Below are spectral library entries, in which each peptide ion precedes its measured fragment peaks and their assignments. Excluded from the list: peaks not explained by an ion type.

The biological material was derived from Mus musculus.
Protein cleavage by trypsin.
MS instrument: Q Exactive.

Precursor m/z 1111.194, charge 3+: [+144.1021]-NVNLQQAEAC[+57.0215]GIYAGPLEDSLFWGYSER
120.081	11 [F immonium]
127.087	13 [int. GP-CO]
136.076	51 [Y immonium]
155.082	21 [int. GP]
175.119	39 [y1]
183.149	30 [int. PL-CO]
201.087	14 [int. AE]
211.144	18 [int. PL]
218.059	15 [int. C[+57.0215]G]
259.152	20 [b1]
268.165	12 [int. GPL]
331.143	11 [int. C[+57.0215]GI]
340.186	15 [int. PLE]
358.221	25 [b2]
391.196	22 [y3]
455.211	15 [int. PLED]
472.264	100 [b3]
557.353	30 [a4]
585.348	99 [b4]
611.278	58 [y5]
713.406	97 [b5]
797.358	49 [y6]
824.438	14 [b6-NH3]
841.466	74 [b6]
912.503	48 [b7]
944.425	43 [y7]
1041.546	42 [b8]
1057.510	12 [y8]
1144.540	54 [y9]
1259.569	27 [y10]
1329.638	16 [b11]
1388.607	17 [y11]
1598.743	13 [y13]
1599.742	14 [y13 M+1]
1655.771	19 [y14]
Confidence: 99%